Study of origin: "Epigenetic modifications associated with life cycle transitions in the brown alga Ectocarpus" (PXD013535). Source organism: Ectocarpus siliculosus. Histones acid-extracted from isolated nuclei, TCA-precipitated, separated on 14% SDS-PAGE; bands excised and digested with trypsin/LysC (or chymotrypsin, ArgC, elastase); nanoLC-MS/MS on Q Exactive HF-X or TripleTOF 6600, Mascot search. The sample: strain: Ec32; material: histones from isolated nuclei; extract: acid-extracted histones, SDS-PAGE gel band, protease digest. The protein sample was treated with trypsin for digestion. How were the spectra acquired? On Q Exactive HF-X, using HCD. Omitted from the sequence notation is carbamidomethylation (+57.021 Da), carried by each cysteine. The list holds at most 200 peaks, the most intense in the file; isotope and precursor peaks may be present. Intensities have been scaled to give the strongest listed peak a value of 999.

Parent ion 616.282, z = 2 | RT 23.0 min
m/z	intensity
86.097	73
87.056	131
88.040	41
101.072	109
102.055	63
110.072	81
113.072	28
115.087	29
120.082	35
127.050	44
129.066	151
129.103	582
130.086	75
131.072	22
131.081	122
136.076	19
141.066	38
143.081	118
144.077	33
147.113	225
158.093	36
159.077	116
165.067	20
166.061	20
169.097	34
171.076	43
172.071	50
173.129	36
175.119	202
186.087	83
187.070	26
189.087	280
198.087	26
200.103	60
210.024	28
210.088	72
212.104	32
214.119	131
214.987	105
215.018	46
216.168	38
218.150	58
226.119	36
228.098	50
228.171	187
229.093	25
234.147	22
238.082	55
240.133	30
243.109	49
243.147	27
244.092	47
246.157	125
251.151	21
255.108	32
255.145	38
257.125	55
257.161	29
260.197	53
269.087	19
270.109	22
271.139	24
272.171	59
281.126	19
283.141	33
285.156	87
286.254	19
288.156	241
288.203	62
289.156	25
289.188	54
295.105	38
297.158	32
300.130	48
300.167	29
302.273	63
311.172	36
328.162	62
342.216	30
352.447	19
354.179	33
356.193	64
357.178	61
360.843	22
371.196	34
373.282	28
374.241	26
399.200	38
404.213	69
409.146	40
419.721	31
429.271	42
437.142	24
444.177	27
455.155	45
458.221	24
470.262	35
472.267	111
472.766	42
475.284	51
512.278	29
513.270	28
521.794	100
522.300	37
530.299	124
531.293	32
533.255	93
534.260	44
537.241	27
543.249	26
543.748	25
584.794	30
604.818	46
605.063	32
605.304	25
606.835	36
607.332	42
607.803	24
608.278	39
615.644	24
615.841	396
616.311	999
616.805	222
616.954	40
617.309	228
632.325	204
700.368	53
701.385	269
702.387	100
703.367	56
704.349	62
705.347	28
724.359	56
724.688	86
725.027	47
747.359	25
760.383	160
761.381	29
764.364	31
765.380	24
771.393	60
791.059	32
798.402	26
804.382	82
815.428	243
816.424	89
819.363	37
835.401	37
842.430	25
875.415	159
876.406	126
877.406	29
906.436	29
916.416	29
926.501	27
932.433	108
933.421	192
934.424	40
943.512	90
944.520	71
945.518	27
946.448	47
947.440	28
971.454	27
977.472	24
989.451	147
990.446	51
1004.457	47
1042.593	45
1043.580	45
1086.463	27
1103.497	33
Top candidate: GANGGDGAVEDAAK
Match confidence: confident, 99%
Mods: none; Formula: C48H78N16O22; Calculated monoisotopic mass: 1230.5477 Da; Explained intensity: 24%; Backbone bonds with an ion: 12 of 13; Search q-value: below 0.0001; Taxon: Ectocarpus siliculosus; Order not fixed by the main ion series: G1-A2
Fragment annotation:
| m/z | ion |
|---|---|
| 129.103 | y1-H2O |
| 147.113 | y1 |
| 632.325 | y6 |
| 760.383 | y8 |
| 875.415 | y9 |
| 129.066 | b2 |
| 989.451 | y11 |
| 87.056 | N immonium |
| 101.072 | a2 |
| 932.433 | y10 |
| 533.255 | y5 |
| 130.086 | y1-NH3 |
| 404.213 | y4 |
| 102.055 | E immonium |
| 357.178 | internal GAVE |
| 218.150 | y2 |
| 703.367 | y7 |
| 289.188 | y3 |
| 990.446 | y11 isotope |
| 243.109 | b3 |
| 300.130 | b4 |
| 244.092 | internal DGA |
| 455.155 | b6-NH3 |
| 534.260 | y5 isotope |
| 88.040 | D immonium |
| 1103.497 | y12 |
| 761.381 | y8 isotope |
| 1086.463 | y12-NH3 |
| 971.454 | y11-H2O |
| 543.249 | y12-H2O 2+ |
| 543.748 | y12-H2O 2+ isotope |
| 229.093 | internal NGG |